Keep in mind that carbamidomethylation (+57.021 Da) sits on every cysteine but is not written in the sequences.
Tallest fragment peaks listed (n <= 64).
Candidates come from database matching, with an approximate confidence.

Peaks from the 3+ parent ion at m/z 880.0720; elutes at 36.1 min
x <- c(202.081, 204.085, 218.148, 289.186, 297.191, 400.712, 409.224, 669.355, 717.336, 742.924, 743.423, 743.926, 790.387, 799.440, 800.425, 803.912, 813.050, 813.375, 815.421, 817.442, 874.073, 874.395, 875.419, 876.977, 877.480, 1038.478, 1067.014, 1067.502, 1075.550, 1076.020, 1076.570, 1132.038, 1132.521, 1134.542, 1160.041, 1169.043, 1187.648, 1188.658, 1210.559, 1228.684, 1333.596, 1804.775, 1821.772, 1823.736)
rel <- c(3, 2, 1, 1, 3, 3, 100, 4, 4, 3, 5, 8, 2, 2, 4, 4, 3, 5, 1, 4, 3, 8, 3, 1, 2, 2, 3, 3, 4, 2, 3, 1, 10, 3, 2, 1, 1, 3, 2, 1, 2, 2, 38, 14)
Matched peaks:
  202.081 b2
  400.712 y6-NH3^2+
  409.224 y6^2+
  803.912 y12^2+
  813.050 y21^3+
  817.442 y6
  874.073 precursor-H2O^3+
  874.395 precursor-NH3^3+
  1038.478 y17-NH3^2+
  1210.559 y21-NH3^2+
  1821.772 b17
Top hit: SNTGEGGENADRYLNQDPQFNRR
Match probability: 60%
Observed mass: 2637.194 Da

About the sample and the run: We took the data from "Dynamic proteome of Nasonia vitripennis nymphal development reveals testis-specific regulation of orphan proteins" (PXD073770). The material is from Nasonia vitripennis. Protein digestion was performed with trypsin. Mass spectrometer used: Q Exactive HF.